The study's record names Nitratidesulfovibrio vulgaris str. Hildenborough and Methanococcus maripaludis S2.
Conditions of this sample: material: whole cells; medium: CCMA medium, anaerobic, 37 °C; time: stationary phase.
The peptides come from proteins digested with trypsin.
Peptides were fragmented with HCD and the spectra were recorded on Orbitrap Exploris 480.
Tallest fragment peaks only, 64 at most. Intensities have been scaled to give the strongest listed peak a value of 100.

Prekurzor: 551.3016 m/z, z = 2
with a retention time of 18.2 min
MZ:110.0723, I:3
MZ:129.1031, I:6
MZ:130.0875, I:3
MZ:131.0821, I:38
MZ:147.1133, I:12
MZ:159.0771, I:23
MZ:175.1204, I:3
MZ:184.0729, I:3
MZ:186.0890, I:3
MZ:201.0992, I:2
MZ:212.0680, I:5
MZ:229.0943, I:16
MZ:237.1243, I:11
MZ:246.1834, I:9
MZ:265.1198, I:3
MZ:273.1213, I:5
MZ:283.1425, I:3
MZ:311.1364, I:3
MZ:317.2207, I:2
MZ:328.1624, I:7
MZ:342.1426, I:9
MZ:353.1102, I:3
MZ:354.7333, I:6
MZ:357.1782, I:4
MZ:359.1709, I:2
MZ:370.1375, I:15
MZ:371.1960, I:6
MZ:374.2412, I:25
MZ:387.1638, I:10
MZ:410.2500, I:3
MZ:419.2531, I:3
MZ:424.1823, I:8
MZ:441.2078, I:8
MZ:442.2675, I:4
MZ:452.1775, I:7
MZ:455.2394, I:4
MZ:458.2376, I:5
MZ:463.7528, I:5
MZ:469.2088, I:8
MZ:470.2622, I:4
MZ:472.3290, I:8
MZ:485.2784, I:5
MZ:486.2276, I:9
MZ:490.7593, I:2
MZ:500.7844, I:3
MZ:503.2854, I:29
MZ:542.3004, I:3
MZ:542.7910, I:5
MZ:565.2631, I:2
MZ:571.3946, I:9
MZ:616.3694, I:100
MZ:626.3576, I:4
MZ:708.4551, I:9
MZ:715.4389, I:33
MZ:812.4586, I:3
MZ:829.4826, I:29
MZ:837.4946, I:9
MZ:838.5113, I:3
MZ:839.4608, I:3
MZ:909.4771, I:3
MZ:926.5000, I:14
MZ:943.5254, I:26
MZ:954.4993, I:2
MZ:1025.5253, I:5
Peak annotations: 147.1133 (y1) | 246.1834 (y2) | 317.2207 (y3) | 374.2412 (y4) | 503.2854 (y5) | 616.3694 (y6) | 715.4389 (y7) | 829.4826 (y8) | 943.5254 (y9) | 159.0771 (b2) | 273.1213 (b3) | 387.1638 (b4) | 129.1031 (y1-H2O) | 130.0875 (y1-NH3) | 485.2784 (y5-H2O) | 812.4586 (y8-NH3) | 926.5000 (y9-NH3) | 463.7528 (y9-NH3^2) | 370.1375 (b4-NH3) | 469.2088 (b5-NH3) | 131.0821 (a2) | 359.1709 (a4) | 542.3004 (precursor-H2O^2) | 542.7910 (precursor-NH3^2) | 186.0890 (AN internal) | 201.0992 (NN-CO internal) | 229.0943 (NN internal) | 328.1624 (NNV internal) | 357.1782 (EGAV internal) | 371.1960 (LEGA internal)
Hits:
1) SANNVLEGAVK	confident, 99%
Modified residues: none
Calculated mass: 1100.5826 Da
Precursor error: +5.5 ppm
Explained intensity: 73%
Bond coverage: 9 of 10
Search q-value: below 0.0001
Protein match: Uncharacterized protein (DVU_1826, Q72B13)
Order not fixed by the main ion series: S1-A2